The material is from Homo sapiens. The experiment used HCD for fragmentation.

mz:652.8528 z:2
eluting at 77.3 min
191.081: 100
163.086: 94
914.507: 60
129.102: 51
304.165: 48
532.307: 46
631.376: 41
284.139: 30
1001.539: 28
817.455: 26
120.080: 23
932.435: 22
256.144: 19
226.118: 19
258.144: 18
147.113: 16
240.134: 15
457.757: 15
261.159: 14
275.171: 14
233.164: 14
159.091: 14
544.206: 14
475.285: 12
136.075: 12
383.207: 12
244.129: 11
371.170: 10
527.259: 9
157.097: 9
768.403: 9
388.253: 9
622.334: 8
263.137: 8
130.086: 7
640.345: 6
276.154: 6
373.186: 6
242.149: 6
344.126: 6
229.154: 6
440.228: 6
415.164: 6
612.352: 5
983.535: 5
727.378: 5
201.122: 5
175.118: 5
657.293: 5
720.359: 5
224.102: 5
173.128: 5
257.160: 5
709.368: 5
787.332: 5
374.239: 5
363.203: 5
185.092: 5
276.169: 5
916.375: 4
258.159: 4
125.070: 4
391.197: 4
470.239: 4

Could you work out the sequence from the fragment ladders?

A neutral mass of 1303.691 Da follows from the precursor at m/z 652.8528 with charge 2+.

y series, C-terminal residue first, counted from water plus a proton (19.018):
y1 147.113: +128.095 = K
y2 275.171: +128.058 = Q
y3 388.253: +113.082 = L/I
y4 475.285: +87.032 = S
y5 532.307: +57.022 = G
y6 631.376: +99.069 = V
y7 817.455: +186.079 = W
y8 914.507: +97.052 = P
y9 1001.539: +87.032 = S
From the last y ion to the whole peptide (MH+): 303.16 = a gap that may be F + R (this step gives no order)

Beginning at a proton (1.007), read the b ions from the N-terminus:
b1 191.081: +190.074 = F with the terminal +43.01
b2 304.165: +113.084 = L/I
b3 391.197: +87.032 = S

We match the spectrum to (carb)-FLSPWVGSLQK, calculated mass 1303.692 Da. These steps cannot tell L from I.

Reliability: secure, 99%
Matched peaks:
immonium F 120.08
y1-H2O 129.10
y1-NH3 130.09
y1 147.11
int(VG) 157.10
immonium W 159.09
a1 163.09
int(LS-CO) 173.13
int(SP) 185.09
b1 191.08
int(LS) 201.12
int(VGS-H2O) 226.12
int(LQ) 242.15
int(VGS) 244.13
int(PW-CO) 256.14
y2-H2O 257.16
y2-NH3 258.14
y2 275.17
a2 276.17
int(PW) 284.14
b2 304.17
a3 363.20
int(SPW) 371.17
b3-H2O 373.19
int(PWV) 383.21
y3 388.25
b3 391.20
int(PWVG) 440.23
y8²⁺ 457.76
b4-H2O 470.24
y4 475.29
int(PWVGS) 527.26
y5 532.31
y6 631.38
int(PWVGSL) 640.35
y7 817.46
y8 914.51
y9-H2O 983.54
y9 1001.54